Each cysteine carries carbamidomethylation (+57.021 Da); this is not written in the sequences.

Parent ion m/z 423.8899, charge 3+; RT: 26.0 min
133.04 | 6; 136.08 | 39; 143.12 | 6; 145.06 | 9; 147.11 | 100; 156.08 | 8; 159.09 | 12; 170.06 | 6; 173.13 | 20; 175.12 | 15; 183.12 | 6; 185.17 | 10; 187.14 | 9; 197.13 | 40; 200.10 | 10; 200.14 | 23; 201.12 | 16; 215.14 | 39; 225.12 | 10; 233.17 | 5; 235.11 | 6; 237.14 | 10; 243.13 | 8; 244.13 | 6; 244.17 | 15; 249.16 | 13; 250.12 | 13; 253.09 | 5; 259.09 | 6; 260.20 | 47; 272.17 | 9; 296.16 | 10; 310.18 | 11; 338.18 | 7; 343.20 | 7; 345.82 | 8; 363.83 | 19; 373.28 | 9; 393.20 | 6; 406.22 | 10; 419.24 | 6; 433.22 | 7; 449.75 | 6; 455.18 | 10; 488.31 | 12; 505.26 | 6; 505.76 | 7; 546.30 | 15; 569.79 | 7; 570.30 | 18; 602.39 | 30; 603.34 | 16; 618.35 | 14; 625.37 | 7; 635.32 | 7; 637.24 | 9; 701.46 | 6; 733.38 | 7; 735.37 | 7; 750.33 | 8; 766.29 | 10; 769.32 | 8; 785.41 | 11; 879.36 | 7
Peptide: LEELCHDLLK
Probability: 99%
Modifications: only the fixed ones; Molecular formula: C55H92N14O18S; Mass error: +3.5 ppm; Bond coverage: 8 of 9; Observed mass: 1268.648 Da; Stretches of unproven order: L1-E2
Ion assignments:
147.11 y1
260.20 y2
373.28 y3
187.14 y3 2+
488.31 y4
625.37 y5
785.41 y6
393.20 y6 2+
449.75 y7 2+
243.13 b2
505.26 y8-H2O 2+
505.76 y8-NH3 2+
569.79 y9-H2O 2+
225.12 b2-H2O
879.36 b7-H2O
215.14 a2
133.04 imm(C(cam))

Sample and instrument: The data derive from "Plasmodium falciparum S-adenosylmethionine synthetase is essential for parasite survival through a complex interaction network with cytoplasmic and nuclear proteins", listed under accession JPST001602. Recorded for this sample: organism: Plasmodium falciparum; strain: NF54; extract: streptavidin pull-down of biotinylated proteins; method: nanoLC-MS/MS Orbitrap Exploris 480 DDA positive mode. The digest was prepared with trypsin. Note that fragmentation was by HCD.